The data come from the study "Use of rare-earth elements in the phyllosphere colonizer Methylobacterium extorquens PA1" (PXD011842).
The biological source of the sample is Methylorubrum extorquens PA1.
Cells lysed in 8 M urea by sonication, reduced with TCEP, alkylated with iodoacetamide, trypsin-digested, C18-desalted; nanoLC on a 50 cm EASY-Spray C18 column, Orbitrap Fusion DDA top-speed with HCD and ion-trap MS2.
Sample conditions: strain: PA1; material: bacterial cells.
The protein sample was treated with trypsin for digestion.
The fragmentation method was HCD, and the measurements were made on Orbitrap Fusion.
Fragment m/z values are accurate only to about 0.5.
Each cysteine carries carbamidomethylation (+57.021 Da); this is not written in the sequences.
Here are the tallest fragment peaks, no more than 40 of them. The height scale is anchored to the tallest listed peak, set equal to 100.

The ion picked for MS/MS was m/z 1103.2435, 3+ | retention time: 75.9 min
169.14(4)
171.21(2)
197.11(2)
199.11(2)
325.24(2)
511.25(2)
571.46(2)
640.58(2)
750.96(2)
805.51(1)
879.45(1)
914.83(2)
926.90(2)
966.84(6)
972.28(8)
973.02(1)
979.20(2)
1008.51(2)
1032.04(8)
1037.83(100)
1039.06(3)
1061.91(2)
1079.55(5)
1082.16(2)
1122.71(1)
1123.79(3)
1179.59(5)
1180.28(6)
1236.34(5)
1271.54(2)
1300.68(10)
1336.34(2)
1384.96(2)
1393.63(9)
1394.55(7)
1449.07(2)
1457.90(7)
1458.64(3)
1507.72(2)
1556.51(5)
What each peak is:
* 571.46 = y5
* 914.83 = y16(2+)
* 979.20 = y17(2+) +E
* 1179.59 = y21(2+)
* 1393.63 = y25(2+)
* 972.28 = y26(3+) +Q
* 199.11 = b2 +VV
* 171.21 = a2
Candidate peptides: {"VVPVQGEEILSAEEAAKREPNYLVDEIGPR": "90%"}
Mods: none | Theoretical neutral mass: 3306.7096 Da | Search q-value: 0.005 | Precursor neutral mass: 3306.709 Da